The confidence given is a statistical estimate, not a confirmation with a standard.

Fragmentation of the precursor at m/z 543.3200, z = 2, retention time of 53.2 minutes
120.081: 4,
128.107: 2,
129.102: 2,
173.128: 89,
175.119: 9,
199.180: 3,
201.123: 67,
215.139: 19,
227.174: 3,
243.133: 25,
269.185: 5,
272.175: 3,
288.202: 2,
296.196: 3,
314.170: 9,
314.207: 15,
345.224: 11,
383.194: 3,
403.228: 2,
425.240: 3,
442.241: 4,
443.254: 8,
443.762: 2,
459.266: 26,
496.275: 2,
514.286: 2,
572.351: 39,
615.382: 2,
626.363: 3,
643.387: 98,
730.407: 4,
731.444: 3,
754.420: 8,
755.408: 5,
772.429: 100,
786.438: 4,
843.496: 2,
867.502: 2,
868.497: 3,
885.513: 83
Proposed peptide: SLLEALNGLR
Probability correct: 99%
Molecular formula: C47H84N14O15
Monoisotopic mass: 1084.6241 Da
Error: +1.3 ppm
Intensity explained: 94%
Cleavages seen: 8 of 9
Organism: Homo sapiens
Precursor neutral mass: 1084.625 Da
Peak annotations:
772.429: y(7)
643.387: y(6)
173.128: a(2)
885.513: y(8)
201.123: b(2)
572.351: y(5)
459.266: y(4)
243.133: internal-LE
215.139: internal-LE-28
314.207: b(3)
345.224: y(3)
175.119: y(1)
314.170: internal-LEA
754.420: y(7)-18
443.254: b(4)
755.408: y(7)-17
442.241: y(4)-17
626.363: y(6)-17
199.180: internal-LL-28
227.174: internal-LL
296.196: b(3)-18
425.240: b(4)-18
514.286: b(5)
288.202: y(2)
496.275: b(5)-18
867.502: y(8)-18

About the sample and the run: The sample originates from Homo sapiens. Fragmentation used: HCD.